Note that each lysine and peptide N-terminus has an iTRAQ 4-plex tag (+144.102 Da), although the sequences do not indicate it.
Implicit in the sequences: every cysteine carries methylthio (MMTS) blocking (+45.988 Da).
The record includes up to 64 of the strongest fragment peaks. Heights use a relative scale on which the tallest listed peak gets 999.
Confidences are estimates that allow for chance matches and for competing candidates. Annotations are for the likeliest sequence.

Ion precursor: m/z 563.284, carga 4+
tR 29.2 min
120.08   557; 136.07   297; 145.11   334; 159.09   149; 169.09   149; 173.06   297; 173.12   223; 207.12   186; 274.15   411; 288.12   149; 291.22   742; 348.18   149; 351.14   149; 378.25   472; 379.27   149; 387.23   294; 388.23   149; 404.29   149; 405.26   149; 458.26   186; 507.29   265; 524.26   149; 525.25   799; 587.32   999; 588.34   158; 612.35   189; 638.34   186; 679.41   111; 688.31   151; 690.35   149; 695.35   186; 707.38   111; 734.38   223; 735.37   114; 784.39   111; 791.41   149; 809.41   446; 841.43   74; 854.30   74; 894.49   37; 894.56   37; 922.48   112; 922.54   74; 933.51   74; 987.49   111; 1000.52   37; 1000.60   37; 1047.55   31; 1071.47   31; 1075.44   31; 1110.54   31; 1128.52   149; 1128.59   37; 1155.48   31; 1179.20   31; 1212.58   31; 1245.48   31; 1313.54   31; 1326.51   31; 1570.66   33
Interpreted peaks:
imm F: 120.08
tag ion: 145.11
y1: 291.22
b6++: 348.18
y2: 378.25
b4: 525.25
y4: 612.35
b5: 638.34
b6: 695.35
b15++: 784.39
b7: 809.41
a8: 894.49
b8: 922.48
y10-H2O: 1110.54
y10: 1128.52
Proposed peptides:
1. HAGDLGNITVGDDGTASFSK: secure, 99%
Modified residues: only the fixed ones
Molecular formula: C90[13C]6H152N26[15N]2O34
Theoretical neutral mass: 2249.1168 Da
Share of listed intensity explained: 41%
Protein's organism: Corchorus olitorius
Precursor neutral mass: 2249.107 Da
Order not shown by the fragments: H1-D4, T9-V10, G11-T15, S17-F18

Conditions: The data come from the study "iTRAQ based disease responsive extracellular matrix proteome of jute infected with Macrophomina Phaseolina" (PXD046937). Sample source (organism): Corchorus olitorius. Sample conditions: run type: fraction series; material: seedling extracellular matrix; extract: CaCl2-extracted cell wall proteins; itraq mix: uninfected control (114), Macrophomina phaseolina infected 24 h (115), 48 h (116), 96 h (117); fraction: SCX fraction 2. Digested with trypsin. The mass spectrometer used for acquisition was TripleTOF 6600.